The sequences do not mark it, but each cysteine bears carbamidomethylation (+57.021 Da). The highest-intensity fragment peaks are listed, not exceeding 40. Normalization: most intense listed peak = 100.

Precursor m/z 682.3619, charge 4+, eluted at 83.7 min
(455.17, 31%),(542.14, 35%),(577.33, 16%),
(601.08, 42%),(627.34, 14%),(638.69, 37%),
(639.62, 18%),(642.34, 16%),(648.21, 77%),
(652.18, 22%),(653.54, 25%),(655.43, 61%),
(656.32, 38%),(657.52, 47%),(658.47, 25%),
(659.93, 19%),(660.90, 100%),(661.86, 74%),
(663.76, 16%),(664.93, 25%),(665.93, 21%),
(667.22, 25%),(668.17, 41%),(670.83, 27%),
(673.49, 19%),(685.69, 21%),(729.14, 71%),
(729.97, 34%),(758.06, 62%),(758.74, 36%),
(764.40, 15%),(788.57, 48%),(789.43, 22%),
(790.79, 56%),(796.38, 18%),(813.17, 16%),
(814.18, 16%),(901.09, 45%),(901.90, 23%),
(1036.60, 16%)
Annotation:
- b23+++, 729.14
- y6, 655.43
- b16++, 788.57
- b19++, 901.09
- b20+++, 638.69
- y5, 542.14
- y4, 455.17
- b22++, 1036.60
- y8, 813.17
Peptide matches:
#1 KVADALANAAGHLDDLPGALSALSDLHA	moderate
Neutral mass: 2725.418 Da

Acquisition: The proteins had been digested by trypsin. Fragmentation | CID. Low-resolution MS/MS; allow 0.5 m/z on fragment masses.